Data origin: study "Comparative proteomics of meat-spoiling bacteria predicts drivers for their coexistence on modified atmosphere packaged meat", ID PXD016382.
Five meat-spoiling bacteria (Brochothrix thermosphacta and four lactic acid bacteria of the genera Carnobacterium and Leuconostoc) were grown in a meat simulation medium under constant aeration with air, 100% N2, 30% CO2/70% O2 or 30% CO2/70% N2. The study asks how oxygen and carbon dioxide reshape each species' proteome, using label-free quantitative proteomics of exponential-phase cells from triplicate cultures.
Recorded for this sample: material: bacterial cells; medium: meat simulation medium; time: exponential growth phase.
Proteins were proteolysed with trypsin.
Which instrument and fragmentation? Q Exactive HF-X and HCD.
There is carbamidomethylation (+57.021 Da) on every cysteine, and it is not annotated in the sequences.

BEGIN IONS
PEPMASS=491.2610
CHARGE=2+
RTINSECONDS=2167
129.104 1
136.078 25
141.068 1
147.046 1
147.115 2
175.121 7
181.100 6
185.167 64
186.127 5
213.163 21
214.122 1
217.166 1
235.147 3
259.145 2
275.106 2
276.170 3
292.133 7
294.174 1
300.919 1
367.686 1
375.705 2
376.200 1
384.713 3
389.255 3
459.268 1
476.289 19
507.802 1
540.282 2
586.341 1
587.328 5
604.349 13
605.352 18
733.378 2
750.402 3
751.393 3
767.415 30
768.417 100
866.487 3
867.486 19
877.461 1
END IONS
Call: NVDITTYR (90%)
Modifications: none | Molecular formula: C42H68N12O15 | Calculated monoisotopic mass: 980.4927 Da | Error: +15.0 ppm | Bonds covered: 3 of 7 | Species: Carnobacterium divergens | Order taken from the database: N1-V2, D3-I4, T5-Y7
Peaks accounted for:
136.078,immonium Y
175.121,y1
186.127,a2
214.122,b2
540.282,y4